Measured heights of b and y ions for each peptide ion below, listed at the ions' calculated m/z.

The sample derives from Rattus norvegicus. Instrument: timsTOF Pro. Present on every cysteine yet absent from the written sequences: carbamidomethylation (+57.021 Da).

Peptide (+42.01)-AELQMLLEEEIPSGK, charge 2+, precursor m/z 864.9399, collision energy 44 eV
peak 243.098 / 308 "b2"
peak 291.166 / 423 "y3"
peak 356.182 / 473 "b3"
peak 388.219 / 1000 "y4"
peak 484.240 / 535 "b4"
peak 501.303 / 215 "y5"
peak 615.281 / 327 "b5"
peak 630.346 / 88 "y6"
peak 728.365 / 254 "b6"
peak 759.388 / 100 "y7"
peak 841.449 / 246 "b7"
peak 888.431 / 235 "y8"
peak 970.491 / 35 "b8"
peak 1001.515 / 223 "y9"
peak 1099.534 / 108 "b9"
peak 1114.599 / 165 "y10"
peak 1228.577 / 81 "b10"
peak 1245.640 / 192 "y11"
peak 1373.698 / 281 "y12"

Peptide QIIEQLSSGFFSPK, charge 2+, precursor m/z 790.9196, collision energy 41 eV
peak 355.234 / 792 "b3"
peak 478.266 / 535 "y4"
peak 484.277 / 653 "b4"
peak 612.335 / 624 "b5"
peak 625.334 / 475 "y5"
peak 682.356 / 436 "y6"
peak 725.419 / 327 "b6"
peak 769.388 / 465 "y7"
peak 856.420 / 1000 "y8"
peak 969.504 / 664 "y9"
peak 1097.563 / 564 "y10"
peak 1226.605 / 782 "y11"
peak 1339.689 / 277 "y12"

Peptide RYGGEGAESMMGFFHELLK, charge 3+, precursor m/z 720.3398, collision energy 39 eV
peak 260.197 / 146 "y2"
peak 320.195 / 267 "y5^2+"
peak 346.162 / 55 "b7^2+"
peak 373.281 / 282 "y3"
peak 377.193 / 24 "b3"
peak 393.729 / 250 "y6^2+"
peak 410.683 / 205 "b8^2+"
peak 434.215 / 272 "b4"
peak 454.199 / 200 "b9^2+"
peak 467.263 / 298 "y7^2+"
peak 495.774 / 231 "y8^2+"
peak 502.324 / 169 "y4"
peak 519.719 / 153 "b10^2+"
peak 561.294 / 250 "y9^2+"
peak 563.257 / 124 "b5"
peak 585.239 / 174 "b11^2+"
peak 613.750 / 293 "b12^2+"
peak 620.279 / 532 "b6"
peak 626.815 / 484 "y10^2+"
peak 639.382 / 494 "y5"
peak 670.331 / 100 "y11^2+"
peak 687.284 / 231 "b13^2+"
peak 691.316 / 995 "b7"
peak 734.852 / 95 "y12^2+"
peak 786.451 / 367 "y6"
peak 820.358 / 1000 "b8"
peak 829.348 / 260 "b15^2+"
peak 863.402 / 148 "y15^2+"
peak 893.869 / 103 "b16^2+"
peak 907.390 / 809 "b9"
peak 933.519 / 160 "y7"
peak 950.411 / 165 "b17^2+"
peak 990.541 / 511 "y8"
peak 1006.953 / 220 "b18^2+"
peak 1038.431 / 253 "b10"
peak 1121.581 / 148 "y9"
peak 1169.471 / 100 "b11"
peak 1226.493 / 88 "b12"
peak 1252.622 / 119 "y10"
peak 1339.654 / 143 "y11"

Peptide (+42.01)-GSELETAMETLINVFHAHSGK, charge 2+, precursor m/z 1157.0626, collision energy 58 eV
peak 316.114 / 815 "b3"
peak 428.225 / 326 "y4"
peak 429.198 / 772 "b4"
peak 499.262 / 652 "y5"
peak 558.241 / 1000 "b5"
peak 636.321 / 228 "y6"
peak 730.325 / 620 "b7"
peak 783.390 / 815 "y7"
peak 861.366 / 98 "b8"
peak 990.408 / 815 "b9"
peak 996.501 / 511 "y9"
peak 1091.456 / 370 "b10"
peak 1109.585 / 870 "y10"
peak 1317.624 / 359 "b12"
peak 1323.717 / 609 "y12"
peak 1654.837 / 293 "y15"

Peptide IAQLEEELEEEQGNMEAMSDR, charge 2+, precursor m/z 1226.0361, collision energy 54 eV
peak 313.187 / 531 "b3"
peak 377.178 / 288 "y3"
peak 426.271 / 62 "b4"
peak 508.218 / 791 "y4"
peak 555.314 / 288 "b5"
peak 579.255 / 813 "y5"
peak 684.356 / 345 "b6"
peak 708.298 / 1000 "y6"
peak 813.399 / 345 "b7"
peak 839.339 / 237 "y7"
peak 926.483 / 458 "b8"
peak 953.382 / 209 "y8"
peak 1010.403 / 232 "y9"
peak 1055.526 / 305 "b9"
peak 1138.462 / 299 "y10"
peak 1184.568 / 192 "b10"
peak 1267.504 / 243 "y11"
peak 1313.611 / 209 "b11"
peak 1396.547 / 51 "y12"
peak 1441.669 / 181 "b12"
peak 1525.589 / 458 "y13"
peak 1638.673 / 294 "y14"

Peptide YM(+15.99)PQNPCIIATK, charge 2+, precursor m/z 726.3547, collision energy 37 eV
peak 248.160 / 604 "y2"
peak 311.106 / 667 "b2"
peak 432.282 / 466 "y4"
peak 536.217 / 1000 "b4"
peak 650.260 / 270 "b5"
peak 802.449 / 52 "y7"
peak 916.492 / 207 "y8"
peak 1020.428 / 213 "b8"
peak 1044.551 / 305 "y9"
peak 1141.603 / 356 "y10"

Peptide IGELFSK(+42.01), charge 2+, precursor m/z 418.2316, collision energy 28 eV
peak 276.155 / 444 "y2"
peak 423.224 / 613 "y3"
peak 536.308 / 287 "y4"
peak 560.308 / 215 "b5"
peak 647.340 / 253 "b6"
peak 665.350 / 1000 "y5"